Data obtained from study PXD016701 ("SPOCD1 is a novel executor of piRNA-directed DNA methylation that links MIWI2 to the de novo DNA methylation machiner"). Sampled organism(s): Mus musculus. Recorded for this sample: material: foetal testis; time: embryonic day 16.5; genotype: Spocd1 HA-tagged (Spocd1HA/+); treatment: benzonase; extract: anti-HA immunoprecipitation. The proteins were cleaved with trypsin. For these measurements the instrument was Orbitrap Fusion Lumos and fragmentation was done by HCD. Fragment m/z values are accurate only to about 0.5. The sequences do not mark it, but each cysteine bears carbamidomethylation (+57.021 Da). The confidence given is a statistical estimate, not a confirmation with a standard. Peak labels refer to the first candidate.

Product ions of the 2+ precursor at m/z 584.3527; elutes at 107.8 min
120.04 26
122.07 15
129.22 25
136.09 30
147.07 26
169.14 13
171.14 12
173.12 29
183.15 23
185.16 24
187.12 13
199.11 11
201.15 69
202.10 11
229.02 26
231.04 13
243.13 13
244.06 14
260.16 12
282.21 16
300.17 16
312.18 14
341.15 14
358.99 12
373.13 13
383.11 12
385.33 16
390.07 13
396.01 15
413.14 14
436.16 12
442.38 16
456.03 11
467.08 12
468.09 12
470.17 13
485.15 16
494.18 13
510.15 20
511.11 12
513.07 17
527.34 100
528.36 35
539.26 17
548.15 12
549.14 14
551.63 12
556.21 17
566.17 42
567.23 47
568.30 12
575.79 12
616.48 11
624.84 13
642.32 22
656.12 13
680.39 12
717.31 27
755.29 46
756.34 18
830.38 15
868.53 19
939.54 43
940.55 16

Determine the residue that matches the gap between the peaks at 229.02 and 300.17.
Measured gap 71.15 versus residue mass 71.04: a match to alanine (A).

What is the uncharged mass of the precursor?
From (m/z − 1.00728) × 2 we get 1166.691 Da.

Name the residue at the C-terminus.
Lysine (K)

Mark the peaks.
y1 +K: 147.07
y2 +L: 260.16
y3 +L: 373.13
y5 +PG: 527.34
y6 +D: 642.32
y7 +L: 755.29
y8 +L: 868.53
y9 +A: 939.54
b2 +EV: 229.02
b3 +A: 300.17
b4 +L: 413.14
y2-NH3: 243.13
a2: 201.15
y5 isotope: 528.36
y7 isotope: 756.34
y9 isotope: 940.55

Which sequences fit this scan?
EVALLDPGLLK
Confidence: 0.99

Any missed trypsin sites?
No.

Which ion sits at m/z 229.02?
Peak m/z 229.02 -> b2: the first 2 residues (EV), charge 1+.

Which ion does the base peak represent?
What appears at m/z 527.34 is y5, namely the last 5 residues (PGLLK), charge 1+.

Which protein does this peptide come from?
Protein TOPAZ1 (Topaz1, E5FYH1), residues 885 to 895.